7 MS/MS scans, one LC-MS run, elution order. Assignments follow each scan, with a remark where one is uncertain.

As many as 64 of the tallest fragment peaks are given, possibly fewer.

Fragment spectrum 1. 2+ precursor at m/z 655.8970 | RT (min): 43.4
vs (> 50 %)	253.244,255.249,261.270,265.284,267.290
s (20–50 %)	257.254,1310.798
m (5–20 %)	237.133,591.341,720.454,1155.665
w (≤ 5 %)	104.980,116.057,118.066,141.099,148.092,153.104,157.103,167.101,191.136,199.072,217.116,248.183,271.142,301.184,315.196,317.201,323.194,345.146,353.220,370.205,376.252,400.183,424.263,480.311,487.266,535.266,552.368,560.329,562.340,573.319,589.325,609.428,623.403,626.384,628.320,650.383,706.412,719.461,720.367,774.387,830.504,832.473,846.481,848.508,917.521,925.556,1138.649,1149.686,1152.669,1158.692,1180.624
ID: (tmtpro)-ASQPATK(tmtpro) - 0.75; else none of these - 0.25
Identified fragments: 552.368: y_2; 623.403: y_3; 720.454: y_4; 848.508: y_5; 376.252: b_1; 591.341: b_3; 830.504: y_5-H2O; 917.521: y_6-H2O; 1310.798: precursor

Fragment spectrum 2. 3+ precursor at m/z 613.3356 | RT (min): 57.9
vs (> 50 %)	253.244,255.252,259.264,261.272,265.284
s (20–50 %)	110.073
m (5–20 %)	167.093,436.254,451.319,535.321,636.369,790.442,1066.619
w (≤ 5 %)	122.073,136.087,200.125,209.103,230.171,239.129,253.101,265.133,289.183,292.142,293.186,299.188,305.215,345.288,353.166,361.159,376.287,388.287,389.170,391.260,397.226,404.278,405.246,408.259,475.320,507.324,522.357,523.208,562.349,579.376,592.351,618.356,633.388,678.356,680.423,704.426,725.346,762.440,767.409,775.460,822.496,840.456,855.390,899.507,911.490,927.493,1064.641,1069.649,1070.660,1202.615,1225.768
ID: (tmtpro)-MVTPGHAC(cam)TQK(tmtpro) - 0.99
Identified fragments: 451.319: y_1; 579.376: y_2; 680.423: y_3; 840.456: y_4; 911.490: y_5; 1202.615: y_8; 436.254: b_1; 535.321: b_2; 636.369: b_3; 790.442: b_5; 927.493: b_6; 562.349: y_2-NH3; 618.356: b_3-H2O; 408.259: a_1; 507.324: a_2; 899.507: a_6; 110.073: imm. H; 305.215: cleaved tag

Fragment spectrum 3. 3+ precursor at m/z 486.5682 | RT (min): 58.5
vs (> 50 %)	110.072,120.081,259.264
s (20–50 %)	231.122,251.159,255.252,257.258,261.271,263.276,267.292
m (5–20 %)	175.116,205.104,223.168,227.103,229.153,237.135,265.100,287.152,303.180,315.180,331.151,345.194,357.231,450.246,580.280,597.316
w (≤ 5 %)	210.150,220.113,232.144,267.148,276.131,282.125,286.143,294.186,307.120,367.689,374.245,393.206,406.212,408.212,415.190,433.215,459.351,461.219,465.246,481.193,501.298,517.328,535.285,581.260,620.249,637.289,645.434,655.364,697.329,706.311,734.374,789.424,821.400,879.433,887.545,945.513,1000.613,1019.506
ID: (tmtpro)-C(cam)DGSHFFQR - 0.95
Identified fragments: 175.116: y_1; 303.180: y_2; 450.246: y_3; 597.316: y_4; 734.374: y_5; 367.689: y_5^2; 821.400: y_6; 465.246: b_1; 580.280: b_2; 637.289: b_3; 433.215: y_3-NH3; 706.311: b_4-H2O; 110.072: imm. H; 120.081: imm. F

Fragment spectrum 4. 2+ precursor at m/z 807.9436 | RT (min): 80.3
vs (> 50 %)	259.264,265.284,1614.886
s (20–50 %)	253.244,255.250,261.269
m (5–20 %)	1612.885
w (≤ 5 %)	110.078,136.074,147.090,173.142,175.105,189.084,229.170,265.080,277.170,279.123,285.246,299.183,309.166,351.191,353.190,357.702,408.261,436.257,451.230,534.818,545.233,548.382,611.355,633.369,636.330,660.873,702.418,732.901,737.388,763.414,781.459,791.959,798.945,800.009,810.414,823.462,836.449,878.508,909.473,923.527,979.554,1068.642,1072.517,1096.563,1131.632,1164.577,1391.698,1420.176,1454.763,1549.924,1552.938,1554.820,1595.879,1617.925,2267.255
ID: (tmtpro)-MAETPAVC(cam)K(tmtpro) - 0.70; else none of these - 0.30
Identified fragments: 611.355: y_2; 781.459: y_4; 878.508: y_5; 979.554: y_6; 436.257: b_1; 636.330: b_3; 737.388: b_4; 1164.577: b_8; 408.261: a_1; 798.945: precursor-H2O^2; 1614.886: precursor

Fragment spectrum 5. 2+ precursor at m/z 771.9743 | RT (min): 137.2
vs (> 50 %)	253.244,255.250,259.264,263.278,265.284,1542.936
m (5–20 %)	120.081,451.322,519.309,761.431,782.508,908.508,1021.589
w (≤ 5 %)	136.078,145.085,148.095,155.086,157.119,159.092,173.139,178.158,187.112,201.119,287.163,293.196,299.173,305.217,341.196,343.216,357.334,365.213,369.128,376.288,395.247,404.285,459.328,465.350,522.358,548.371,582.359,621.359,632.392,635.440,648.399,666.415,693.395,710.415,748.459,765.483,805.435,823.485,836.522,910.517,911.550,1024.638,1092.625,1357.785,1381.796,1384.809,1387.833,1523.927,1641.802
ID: (tmtpro)-VDLEFLAK(tmtpro) - 0.90
Identified fragments: 451.322: y_1; 522.358: y_2; 635.440: y_3; 782.508: y_4; 911.550: y_5; 1024.638: y_6; 404.285: b_1; 519.309: b_2; 632.392: b_3; 761.431: b_4; 908.508: b_5; 1021.589: b_6; 1092.625: b_7; 765.483: y_4-NH3; 376.288: a_1; 1542.936: precursor; 120.081: imm. F

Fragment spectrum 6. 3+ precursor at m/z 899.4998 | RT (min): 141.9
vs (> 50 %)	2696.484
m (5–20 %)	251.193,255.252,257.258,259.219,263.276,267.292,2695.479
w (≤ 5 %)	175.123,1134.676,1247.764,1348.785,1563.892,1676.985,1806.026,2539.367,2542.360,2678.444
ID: (tmtpro)-K(tmtpro)PANDITSQLEINFGDLGR - 0.90
Identified fragments: 1134.676: b_5; 1247.764: b_6; 1563.892: b_9; 1676.985: b_10; 1806.026: b_11; 2696.484: precursor

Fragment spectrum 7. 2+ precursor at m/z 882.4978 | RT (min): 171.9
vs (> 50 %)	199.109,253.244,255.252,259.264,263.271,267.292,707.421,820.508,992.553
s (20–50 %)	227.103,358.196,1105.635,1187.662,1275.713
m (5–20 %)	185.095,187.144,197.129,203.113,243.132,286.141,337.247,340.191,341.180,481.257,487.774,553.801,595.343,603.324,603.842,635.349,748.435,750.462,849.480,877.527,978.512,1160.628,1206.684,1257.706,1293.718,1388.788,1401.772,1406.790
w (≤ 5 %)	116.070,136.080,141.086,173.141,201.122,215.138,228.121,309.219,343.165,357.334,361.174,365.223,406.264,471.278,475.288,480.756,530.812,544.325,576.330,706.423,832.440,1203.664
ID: (tmtpro)-TSTILGDITSIPEL - 0.99
Identified fragments: 358.196: y_3; 471.278: y_4; 406.264: b_1; 707.421: b_4; 820.508: b_5; 877.527: b_6; 992.553: b_7; 1105.635: b_8; 1206.684: b_9; 1293.718: b_10; 1406.790: b_11; 243.132: y_2-H2O; 576.330: b_3-H2O; 1275.713: b_10-H2O; 1388.788: b_11-H2O; 286.141: LGD internal

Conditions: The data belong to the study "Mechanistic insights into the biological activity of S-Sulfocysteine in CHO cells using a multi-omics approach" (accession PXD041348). Derived from Cricetulus griseus. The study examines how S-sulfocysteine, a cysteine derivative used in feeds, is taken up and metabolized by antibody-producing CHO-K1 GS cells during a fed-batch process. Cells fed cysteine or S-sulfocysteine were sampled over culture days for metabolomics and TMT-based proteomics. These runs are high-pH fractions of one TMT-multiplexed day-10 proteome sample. Recorded for this sample: run type: fraction series; strain: CHO-K1 GS; material: cells; extract: tryptic peptides, high pH reversed-phase fraction; fraction: fraction 3. Digestion of the proteins employed trypsin. Mass spectrometer: timsTOF Pro.